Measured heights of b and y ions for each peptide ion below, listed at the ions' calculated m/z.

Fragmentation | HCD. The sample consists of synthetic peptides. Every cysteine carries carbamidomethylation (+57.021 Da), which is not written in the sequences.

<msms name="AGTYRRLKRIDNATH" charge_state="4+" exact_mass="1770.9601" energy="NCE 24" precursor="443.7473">
<x>129.066 156.077 257.124 328.162 353.193 368.225 442.204 482.276 505.955 534.301 539.638</x>
<i>1 50 3 3 3 5 15 2 11 10 100</i>
<assignment>"b2" "y1" "y2" "y3" "b6^2" "b9^3" "y4" "b12^3" "b13^3" "y9^2" "b14^3"</assignment>
</msms>

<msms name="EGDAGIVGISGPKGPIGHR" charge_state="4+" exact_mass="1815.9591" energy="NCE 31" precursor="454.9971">
<x>156.593 175.119 187.071 290.172 302.098 312.178 318.682 335.858 369.199 373.552 382.730 392.560 425.582 430.157 431.256 459.767 482.283 482.284 503.283 543.241 559.825 563.313 579.336 588.336 591.312 636.358 637.870 699.331 722.923 764.453 861.505 918.527 1005.559</x>
<i>1 13 4 1 3 1 1 2 9 2 2 1 3 9 10 18 2 2 72 10 16 1 10 100 1 16 44 2 2 1 2 2 2</i>
<assignment>"y2^2" "y1" "b2" "y5^2" "b3" "y2" "y6^2" "y10^3" "y3" "y11^3" "y7^2" "y12^3" "y13^3" "b5" "y8^2" "y9^2" "y4" "y15^3" "y10^2" "b6" "y11^2" "y18^3" "y5" "y12^2" "b13^2" "y6" "y13^2" "b8" "y15^2" "y7" "y8" "y9" "y10"</assignment>
</msms>

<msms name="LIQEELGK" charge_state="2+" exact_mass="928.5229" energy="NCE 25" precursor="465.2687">
<x>147.113 204.134 223.634 227.175 317.218 352.185 355.234 408.727 446.261 484.277 575.304 613.319 703.362 726.403 783.425 816.446</x>
<i>2 9 1 38 7 11 5 12 6 1 18 1 100 1 1 13</i>
<assignment>"y1" "y2" "y4^2" "b2" "y3" "y6^2" "b3" "y7^2" "y4" "b4" "y5" "b5" "y6" "b6" "b7" "y7"</assignment>
</msms>

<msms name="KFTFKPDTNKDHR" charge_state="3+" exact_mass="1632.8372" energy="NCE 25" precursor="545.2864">
<x>175.119 276.171 312.178 385.699 491.739 540.280 629.320 661.841 679.844 730.370 753.378</x>
<i>14 9 95 16 12 86 10 100 40 8 97</i>
<assignment>"y1" "b2" "y2" "y6^2" "y8^2" "b9^2" "y10^2" "b11^2" "y11^2" "b12^2" "y12^2"</assignment>
</msms>

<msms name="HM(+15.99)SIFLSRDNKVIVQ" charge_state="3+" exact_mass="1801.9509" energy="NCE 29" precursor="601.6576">
<x>147.076 246.145 285.102 359.229 485.218 552.269 609.290 632.286 659.878 673.338 716.420 722.872 759.936 779.414 815.462 828.948 833.453</x>
<i>100 47 22 2 4 6 7 5 3 32 3 51 17 41 4 25 11</i>
<assignment>"y1" "y2" "b2" "y3" "b4" "b9^2" "b10^2" "b5" "y11^2" "b11^2" "y12^2" "b12^2" "y13^2" "b13^2" "y7" "b14^2" "y14^2"</assignment>
</msms>

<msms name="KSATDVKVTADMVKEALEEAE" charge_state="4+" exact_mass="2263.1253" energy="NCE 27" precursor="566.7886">
<x>148.060 216.134 219.098 348.140 388.219 415.243 465.766 477.183 501.285 503.246 535.284 558.798 558.963 574.779 596.657 602.314 624.319 626.312 639.671 673.853 682.686 706.365 737.900 802.422 829.478 837.940 894.482 959.004 1023.525</x>
<i>100 1 41 2 1 3 3 1 5 7 3 9 8 3 16 9 15 1 33 20 52 22 4 5 2 6 5 4 3</i>
<assignment>"y1" "b2" "y2" "y3" "b4" "b8^2" "b9^2" "y4" "b10^2" "b5" "b15^3" "b11^2" "b16^3" "y10^2" "b17^3" "b6" "b12^2" "y17^3" "b18^3" "b13^2" "b19^3" "b20^3" "b14^2" "b15^2" "b8" "b16^2" "b17^2" "b18^2" "b19^2"</assignment>
</msms>

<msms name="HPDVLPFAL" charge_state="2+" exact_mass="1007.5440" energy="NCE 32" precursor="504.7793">
<x>132.102 203.139 235.119 281.653 330.179 350.146 350.207 447.260 449.214 560.344 562.298 659.351 806.420 877.457</x>
<i>33 26 15 4 17 2 1 5 15 1 100 4 41 14</i>
<assignment>"y1" "y2" "b2" "b5^2" "b6^2" "b3" "y3" "y4" "b4" "y5" "b5" "b6" "b7" "b8"</assignment>
</msms>

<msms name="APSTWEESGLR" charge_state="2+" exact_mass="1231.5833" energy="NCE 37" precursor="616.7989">
<x>169.097 175.119 256.129 288.203 345.224 357.177 432.257 438.714 489.238 532.754 561.299 581.280 690.342 876.421 977.469 1064.501 1161.553</x>
<i>37 24 8 2 7 4 35 2 1 1 44 7 72 77 55 100 7</i>
<assignment>"b2" "y1" "b3" "y2" "y3" "b4" "y4" "y7^2" "y8^2" "y9^2" "y5" "y10^2" "y6" "y7" "y8" "y9" "y10"</assignment>
</msms>

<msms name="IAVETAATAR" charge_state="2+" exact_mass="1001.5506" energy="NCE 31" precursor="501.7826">
<x>175.119 185.128 245.143 246.156 284.197 295.666 347.204 360.188 409.722 413.239 418.241 489.278 514.287 585.324 590.326 719.368 818.437 889.474</x>
<i>7 96 1 4 15 2 10 1 2 3 27 36 1 1 97 100 80 42</i>
<assignment>"y1" "b2" "y5^2" "y2" "b3" "y6^2" "y3" "y7^2" "y8^2" "b4" "y4" "y5" "b5" "b6" "y6" "y7" "y8" "y9"</assignment>
</msms>

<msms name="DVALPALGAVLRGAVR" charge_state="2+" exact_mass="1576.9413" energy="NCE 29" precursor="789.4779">
<x>175.119 215.103 286.140 399.224 402.246 449.783 567.314 590.370 646.912 682.430 731.964 841.537 898.558 1011.642 1176.710 1179.732 1403.837</x>
<i>13 8 32 6 3 1 1 26 7 7 100 1 4 1 2 17 9</i>
<assignment>"y1" "b2" "b3" "b4" "y4" "y9^2" "b6" "y12^2" "y13^2" "y14^2" "y15^2" "y8" "y9" "y10" "b12" "y12" "b15"</assignment>
</msms>

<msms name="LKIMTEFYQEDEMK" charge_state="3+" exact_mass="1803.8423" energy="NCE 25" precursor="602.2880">
<x>147.113 242.186 278.153 390.166 471.697 486.311 522.223 545.232 651.265 716.401 779.324 782.339 863.470 942.387 1026.533 1089.456</x>
<i>43 17 19 18 26 13 21 10 69 31 100 43 56 44 16 11</i>
<assignment>"y1" "b2" "y2" "y6^2" "y7^2" "b4" "y4" "y8^2" "y5" "b6" "y6" "y12^2" "b7" "y7" "b8" "y8"</assignment>
</msms>

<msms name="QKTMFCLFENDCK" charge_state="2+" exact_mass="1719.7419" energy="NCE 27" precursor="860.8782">
<x>147.113 257.161 307.143 358.208 422.170 489.249 536.213 636.317 665.256 787.825 796.849 812.324 909.432 925.408 1056.500 1085.439 1185.543 1232.507 1363.548 1414.613 1464.596</x>
<i>11 20 100 20 17 5 37 9 42 5 23 57 4 35 3 65 4 51 33 14 56</i>
<assignment>"y1" "b2" "y2" "b3" "y3" "b4" "y4" "b5" "y5" "b12^2" "y12^2" "y6" "b7" "y7" "b8" "y8" "b9" "y9" "y10" "b11" "y11"</assignment>
</msms>